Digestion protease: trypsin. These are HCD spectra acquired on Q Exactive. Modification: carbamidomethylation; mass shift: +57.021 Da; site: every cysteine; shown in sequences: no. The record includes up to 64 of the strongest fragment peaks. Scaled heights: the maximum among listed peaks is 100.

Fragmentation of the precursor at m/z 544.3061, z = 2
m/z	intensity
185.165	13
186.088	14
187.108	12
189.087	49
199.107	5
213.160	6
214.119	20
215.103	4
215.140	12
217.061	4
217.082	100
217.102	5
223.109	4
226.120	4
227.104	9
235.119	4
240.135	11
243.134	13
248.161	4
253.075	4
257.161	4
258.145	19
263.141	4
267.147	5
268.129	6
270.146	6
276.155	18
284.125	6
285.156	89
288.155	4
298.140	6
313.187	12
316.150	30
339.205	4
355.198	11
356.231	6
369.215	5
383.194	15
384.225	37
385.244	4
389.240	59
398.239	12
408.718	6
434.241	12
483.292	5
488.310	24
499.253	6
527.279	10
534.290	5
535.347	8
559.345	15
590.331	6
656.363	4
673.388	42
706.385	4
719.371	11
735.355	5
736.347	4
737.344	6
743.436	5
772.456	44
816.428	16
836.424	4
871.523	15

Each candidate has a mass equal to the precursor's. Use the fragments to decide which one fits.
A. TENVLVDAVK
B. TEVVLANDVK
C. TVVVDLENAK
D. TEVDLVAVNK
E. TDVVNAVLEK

Result: E, TDVVNAVLEK.

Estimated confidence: almost certain
Assignments: 185.165 [VL-CO internal]; 186.088 [NA internal]; 187.108 [DV-CO internal]; 189.087 [a2]; 213.160 [VL internal]; 214.119 [VN internal]; 215.103 [DV internal]; 215.140 [LE-CO internal]; 217.082 [b2]; 243.134 [LE internal]; 258.145 [y2-H2O]; 276.155 [y2]; 285.156 [VNA internal]; 288.155 [a3]; 298.140 [b3-H2O]; 313.187 [VVN internal]; 316.150 [b3]; 384.225 [VVNA internal]; 389.240 [y3]; 398.239 [NAVL internal]; 488.310 [y4]; 559.345 [y5]; 656.363 [y6-NH3]; 673.388 [y6]; 772.456 [y7]; 871.523 [y8]
Looks chimeric with: ASIPEGVWTK, charge 2, m/z 544.29; its peaks: 248.161 [y2]; 369.215 [b4]; 434.241 [y3]; 590.331 [y5]; 719.371 [y6]; 816.428 [y7]